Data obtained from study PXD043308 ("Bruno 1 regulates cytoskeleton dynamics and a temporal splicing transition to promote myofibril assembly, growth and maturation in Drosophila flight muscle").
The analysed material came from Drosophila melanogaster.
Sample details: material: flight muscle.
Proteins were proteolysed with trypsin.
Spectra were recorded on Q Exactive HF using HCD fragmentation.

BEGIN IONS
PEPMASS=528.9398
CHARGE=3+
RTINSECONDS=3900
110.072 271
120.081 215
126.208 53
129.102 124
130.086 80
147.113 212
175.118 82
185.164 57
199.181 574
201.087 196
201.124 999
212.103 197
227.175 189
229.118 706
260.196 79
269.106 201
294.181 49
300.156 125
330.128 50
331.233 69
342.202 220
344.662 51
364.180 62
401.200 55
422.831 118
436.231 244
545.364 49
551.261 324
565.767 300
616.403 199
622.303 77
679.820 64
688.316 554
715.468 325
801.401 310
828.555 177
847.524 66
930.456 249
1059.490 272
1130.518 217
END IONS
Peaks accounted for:
Imm-H 110.072
Imm-F 120.081
y1 175.118
a2 199.181
int AE 201.087
int LD-CO 201.124
b2 227.175
int LD 229.118
int DLA 300.156
int AEE 330.128
b3 342.202
y5(2+) 344.662
y6(2+) 401.200
y3 436.231
y4 551.261
y9(2+) 565.767
y10(2+) 622.303
y11(2+) 679.820
y5 688.316
y6 801.401
y7 930.456
y8 1059.490
y9 1130.518
Ranking: {"ILDLAEELHDFNR": 0.99}
Modifications: none
Molecular formula: C70H109N19O23
Monoisotopic mass: 1583.7944 Da
Mass error: +2.0 ppm
Intensity explained: 75%
From protein: Heat shock protein 67B1 (Hsp67Ba, P05812)
Residues: 7-19
Peptide ends: one end was not made by the enzyme